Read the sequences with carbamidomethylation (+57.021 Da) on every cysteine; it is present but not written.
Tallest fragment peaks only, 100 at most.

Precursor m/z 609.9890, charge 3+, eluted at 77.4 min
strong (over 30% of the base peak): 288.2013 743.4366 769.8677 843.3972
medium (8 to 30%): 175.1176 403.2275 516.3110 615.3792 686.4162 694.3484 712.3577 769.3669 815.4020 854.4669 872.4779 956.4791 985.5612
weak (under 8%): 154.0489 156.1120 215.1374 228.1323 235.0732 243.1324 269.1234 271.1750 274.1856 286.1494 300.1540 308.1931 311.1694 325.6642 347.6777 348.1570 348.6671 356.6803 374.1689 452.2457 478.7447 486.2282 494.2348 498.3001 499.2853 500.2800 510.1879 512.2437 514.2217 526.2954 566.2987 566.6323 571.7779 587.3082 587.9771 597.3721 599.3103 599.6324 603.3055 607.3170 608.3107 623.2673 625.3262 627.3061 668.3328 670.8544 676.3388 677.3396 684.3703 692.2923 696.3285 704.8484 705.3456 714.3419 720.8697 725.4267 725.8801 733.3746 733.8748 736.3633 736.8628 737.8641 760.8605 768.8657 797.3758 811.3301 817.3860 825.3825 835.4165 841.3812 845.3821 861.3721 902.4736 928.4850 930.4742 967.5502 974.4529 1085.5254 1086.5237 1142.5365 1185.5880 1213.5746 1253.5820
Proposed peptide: unassigned

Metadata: Biological source: Mus musculus. Conditions of this sample: material: neutrophils; treatment: fMLP; bait GST-Rac1-G15A; extract: GST-Rac1-G15A pull-down, high-pH reversed-phase fractions. Proteolysis was carried out with trypsin. Acquired on Orbitrap Fusion Lumos with HCD.